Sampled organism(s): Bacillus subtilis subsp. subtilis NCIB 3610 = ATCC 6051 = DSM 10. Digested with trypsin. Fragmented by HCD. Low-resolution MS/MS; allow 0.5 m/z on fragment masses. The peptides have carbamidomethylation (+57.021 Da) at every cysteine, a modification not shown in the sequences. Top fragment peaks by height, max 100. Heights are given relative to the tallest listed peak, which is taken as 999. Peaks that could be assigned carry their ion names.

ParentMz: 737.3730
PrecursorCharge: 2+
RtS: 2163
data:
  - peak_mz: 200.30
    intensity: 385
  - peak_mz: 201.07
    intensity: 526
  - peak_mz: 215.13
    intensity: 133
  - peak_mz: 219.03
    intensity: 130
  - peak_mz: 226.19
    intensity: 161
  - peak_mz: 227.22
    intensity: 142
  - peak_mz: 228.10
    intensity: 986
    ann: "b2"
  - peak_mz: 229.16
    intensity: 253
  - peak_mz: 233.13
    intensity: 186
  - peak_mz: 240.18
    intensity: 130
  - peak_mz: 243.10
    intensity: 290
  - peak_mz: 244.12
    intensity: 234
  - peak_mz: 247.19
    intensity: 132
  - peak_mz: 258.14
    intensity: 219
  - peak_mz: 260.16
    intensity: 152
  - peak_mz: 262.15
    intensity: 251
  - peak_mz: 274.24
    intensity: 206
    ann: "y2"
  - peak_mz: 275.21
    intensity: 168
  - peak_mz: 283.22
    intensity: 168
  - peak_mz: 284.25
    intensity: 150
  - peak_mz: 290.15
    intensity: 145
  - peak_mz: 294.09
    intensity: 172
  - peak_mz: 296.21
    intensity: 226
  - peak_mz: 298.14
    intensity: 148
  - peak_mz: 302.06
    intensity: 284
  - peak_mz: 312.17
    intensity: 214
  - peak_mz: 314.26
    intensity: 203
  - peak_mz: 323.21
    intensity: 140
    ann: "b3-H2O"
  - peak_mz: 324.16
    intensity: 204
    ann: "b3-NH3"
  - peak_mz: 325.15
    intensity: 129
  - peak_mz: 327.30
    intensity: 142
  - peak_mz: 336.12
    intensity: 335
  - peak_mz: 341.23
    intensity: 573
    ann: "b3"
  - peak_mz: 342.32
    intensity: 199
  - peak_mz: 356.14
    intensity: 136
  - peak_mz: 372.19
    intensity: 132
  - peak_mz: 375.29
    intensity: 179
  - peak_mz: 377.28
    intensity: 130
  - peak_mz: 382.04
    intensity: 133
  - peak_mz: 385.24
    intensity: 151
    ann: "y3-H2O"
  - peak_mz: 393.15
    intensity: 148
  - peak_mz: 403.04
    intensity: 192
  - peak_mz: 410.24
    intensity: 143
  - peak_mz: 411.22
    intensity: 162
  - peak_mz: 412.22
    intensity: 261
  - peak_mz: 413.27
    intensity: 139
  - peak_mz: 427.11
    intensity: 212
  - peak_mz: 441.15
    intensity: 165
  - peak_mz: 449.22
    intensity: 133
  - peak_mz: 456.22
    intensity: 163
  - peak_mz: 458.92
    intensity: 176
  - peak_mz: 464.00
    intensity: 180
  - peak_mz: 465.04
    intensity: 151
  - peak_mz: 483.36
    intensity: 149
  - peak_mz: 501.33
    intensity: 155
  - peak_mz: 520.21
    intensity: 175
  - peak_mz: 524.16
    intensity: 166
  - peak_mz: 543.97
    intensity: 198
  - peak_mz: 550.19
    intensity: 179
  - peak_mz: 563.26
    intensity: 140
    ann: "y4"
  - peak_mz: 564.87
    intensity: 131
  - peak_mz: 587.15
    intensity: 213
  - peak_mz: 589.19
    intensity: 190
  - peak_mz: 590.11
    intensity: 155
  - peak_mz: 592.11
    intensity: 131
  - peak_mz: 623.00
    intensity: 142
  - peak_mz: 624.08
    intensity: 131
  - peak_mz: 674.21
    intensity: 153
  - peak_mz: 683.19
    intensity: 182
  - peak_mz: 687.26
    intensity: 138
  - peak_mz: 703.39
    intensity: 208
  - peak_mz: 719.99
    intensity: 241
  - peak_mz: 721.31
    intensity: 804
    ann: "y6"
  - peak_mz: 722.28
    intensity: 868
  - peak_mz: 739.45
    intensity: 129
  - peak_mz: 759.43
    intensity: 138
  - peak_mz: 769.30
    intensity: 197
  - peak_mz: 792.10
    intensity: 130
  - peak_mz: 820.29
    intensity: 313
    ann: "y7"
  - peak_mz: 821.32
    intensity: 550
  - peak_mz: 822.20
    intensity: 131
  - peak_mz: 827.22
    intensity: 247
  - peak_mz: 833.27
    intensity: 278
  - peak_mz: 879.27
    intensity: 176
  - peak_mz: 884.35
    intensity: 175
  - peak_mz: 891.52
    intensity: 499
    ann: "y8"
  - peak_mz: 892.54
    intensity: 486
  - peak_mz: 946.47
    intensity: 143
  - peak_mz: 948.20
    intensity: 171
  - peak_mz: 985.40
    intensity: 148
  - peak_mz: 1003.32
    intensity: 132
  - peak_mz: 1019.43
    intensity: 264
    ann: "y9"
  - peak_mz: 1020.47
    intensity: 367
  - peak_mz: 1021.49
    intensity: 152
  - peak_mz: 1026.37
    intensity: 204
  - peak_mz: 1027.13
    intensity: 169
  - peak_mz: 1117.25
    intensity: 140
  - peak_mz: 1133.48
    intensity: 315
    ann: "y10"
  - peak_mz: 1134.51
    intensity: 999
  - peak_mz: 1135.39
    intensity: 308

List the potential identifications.
NLLNQAVGTCEVR (very likely, 90%)

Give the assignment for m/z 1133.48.
For m/z 1133.48, the assignment is y10: the last 10 residues (NQAVGTCEVR), charge 1+.

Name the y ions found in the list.
y2, y4, y6, y7, y8, y9 and y10.

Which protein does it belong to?
Deferrochelatase (efeB, P39597), residues 204 to 216.